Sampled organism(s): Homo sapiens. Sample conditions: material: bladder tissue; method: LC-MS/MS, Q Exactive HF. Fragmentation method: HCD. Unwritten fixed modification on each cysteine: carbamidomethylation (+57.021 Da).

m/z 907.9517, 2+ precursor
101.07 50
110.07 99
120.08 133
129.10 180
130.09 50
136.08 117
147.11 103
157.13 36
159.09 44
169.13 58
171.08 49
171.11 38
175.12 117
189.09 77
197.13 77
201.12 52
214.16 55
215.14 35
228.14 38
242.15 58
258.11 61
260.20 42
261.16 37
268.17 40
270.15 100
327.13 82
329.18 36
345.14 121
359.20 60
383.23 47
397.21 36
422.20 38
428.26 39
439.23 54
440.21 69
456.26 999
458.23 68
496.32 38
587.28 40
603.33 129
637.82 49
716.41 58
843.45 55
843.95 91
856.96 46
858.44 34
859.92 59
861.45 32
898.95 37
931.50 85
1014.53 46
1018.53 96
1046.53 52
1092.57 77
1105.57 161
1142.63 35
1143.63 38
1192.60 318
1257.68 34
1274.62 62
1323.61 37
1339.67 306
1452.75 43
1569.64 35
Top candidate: STSSLFSSSSQLFPPSR
Match probability: 99%
Also possible: none in contention
Modifications: none; Matched intensity: 59%; From protein: Pumilio homolog 2 (PUM2, Q8TB72); Position in protein: 678-694; Precursor neutral mass: 1813.889 Da
Interpreted peaks: [(175.12, "y1 +R"), (359.20, "y3 +PS"), (456.26, "y4 +P"), (603.33, "y5 +F"), (716.41, "y6 +L"), (931.50, "y8 +SQ"), (1018.53, "y9 +S"), (1105.57, "y10 +S"), (1192.60, "y11 +S"), (1339.67, "y12 +F"), (1452.75, "y13 +L"), (189.09, "b2 +ST"), (439.23, "y4-NH3"), (171.08, "b2-H2O"), (258.11, "b3-H2O"), (345.14, "b4-H2O"), (458.23, "b5-H2O"), (898.95, "p-H2O^2"), (201.12, "internal SL"), (214.16, "internal QL-CO"), (242.15, "internal QL"), (329.18, "internal SQL"), (101.07, "Q immonium"), (120.08, "F immonium")]